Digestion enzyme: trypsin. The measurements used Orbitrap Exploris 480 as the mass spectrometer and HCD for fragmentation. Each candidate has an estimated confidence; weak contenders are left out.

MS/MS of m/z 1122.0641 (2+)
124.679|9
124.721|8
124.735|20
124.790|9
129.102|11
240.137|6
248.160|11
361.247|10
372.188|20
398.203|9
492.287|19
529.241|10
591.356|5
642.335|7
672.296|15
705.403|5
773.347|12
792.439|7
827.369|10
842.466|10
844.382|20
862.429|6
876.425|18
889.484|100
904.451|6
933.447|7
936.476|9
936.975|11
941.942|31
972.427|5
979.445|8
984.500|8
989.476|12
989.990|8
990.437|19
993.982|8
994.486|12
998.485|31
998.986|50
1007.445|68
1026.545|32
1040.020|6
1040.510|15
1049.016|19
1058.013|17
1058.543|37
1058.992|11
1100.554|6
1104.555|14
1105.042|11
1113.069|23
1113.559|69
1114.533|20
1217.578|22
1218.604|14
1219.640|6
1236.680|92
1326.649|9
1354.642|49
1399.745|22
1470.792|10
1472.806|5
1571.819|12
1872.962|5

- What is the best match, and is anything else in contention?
  KQDGNETAYPIHPSNVMITK
Chance of being right: 99%

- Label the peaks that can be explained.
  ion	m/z
y2	248.16
y3	361.25
y4	492.29
y5	591.36
y6	705.40
y7	792.44
y8	889.48
y9	1026.55
y11	1236.68
y12	1399.75
y13	1470.79
y14	1571.82
y17^2	936.48
y18^2	993.98
y19^2	1058.01
b3	372.19
b6	672.30
b7	773.35
b8	844.38
b9	1007.45
b11	1217.58
b12	1354.64
b16^2	876.43
b17^2	941.94
b18^2	998.49
b19^2	1049.02
y1-18	129.10
y11-17	1219.64
b2-17	240.14
b18-18^2	989.48
b19-18^2	1040.02
b19-17^2	1040.51
a9	979.45
a12	1326.65
p-18^2	1113.07
p-17^2	1113.56
internal PSNV	398.20
y17^2+i	936.98
y18^2+i	994.49
b18^2+i	998.99

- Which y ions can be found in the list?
  y2, y3, y4, y5, y6, y7, y8, y9, y11, y12, y13, y14, y17, y18 and y19.